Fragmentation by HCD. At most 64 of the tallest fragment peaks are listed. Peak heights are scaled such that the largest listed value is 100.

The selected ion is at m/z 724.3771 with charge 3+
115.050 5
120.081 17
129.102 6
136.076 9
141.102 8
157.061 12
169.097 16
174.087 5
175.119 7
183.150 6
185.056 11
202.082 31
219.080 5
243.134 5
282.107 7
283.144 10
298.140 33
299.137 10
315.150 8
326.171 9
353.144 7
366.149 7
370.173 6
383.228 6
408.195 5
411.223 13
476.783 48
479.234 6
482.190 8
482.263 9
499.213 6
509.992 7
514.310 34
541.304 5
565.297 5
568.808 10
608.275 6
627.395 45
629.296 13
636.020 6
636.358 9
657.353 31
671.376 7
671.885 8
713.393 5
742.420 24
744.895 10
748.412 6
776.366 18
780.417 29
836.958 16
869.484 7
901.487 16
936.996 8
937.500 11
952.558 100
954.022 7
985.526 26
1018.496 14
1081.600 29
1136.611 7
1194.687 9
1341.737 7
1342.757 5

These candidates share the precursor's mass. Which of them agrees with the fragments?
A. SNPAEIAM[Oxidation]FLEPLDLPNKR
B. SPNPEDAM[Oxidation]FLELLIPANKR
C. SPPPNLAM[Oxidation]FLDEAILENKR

Choose A, SNPAEIAM[Oxidation]FLEPLDLPNKR. Series b and y, matched ions: 20 for A, 3 for B and 1 for C.

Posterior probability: 99%
Annotation: 175.119: y1, 514.310: y4, 627.395: y5, 742.420: y6, 952.558: y8, 476.783: y8^2+, 1081.600: y9, 541.304: y9^2+, 1194.687: y10, 671.376: y11^2+, 744.895: y12^2+, 780.417: y13^2+, 836.958: y14^2+, 901.487: y15^2+, 936.996: y16^2+, 985.526: y17^2+, 657.353: y17^3+, 202.082: b2, 299.137: b3, 370.173: b4, 499.213: b5, 869.484: y15-CH4SO^2+, 185.056: b2-NH3, 282.107: b3-NH3, 353.144: b4-NH3, 482.190: b5-NH3, 174.087: a2, 141.102: int. PA-CO, 169.097: int. PA, 219.080: int. AM[Oxidation], 243.134: int. EI, 298.140: int. PAE, 326.171: int. PLD, 366.149: int. AM[Oxidation]F, 408.195: int. M[Oxidation]FL, 411.223: int. PAEI, 479.234: int. IAM[Oxidation]F, 482.263: int. PAEIA, 629.296: int. PAEIAM[Oxidation], 120.081: imm. F, 937.500: y16^2+ isotope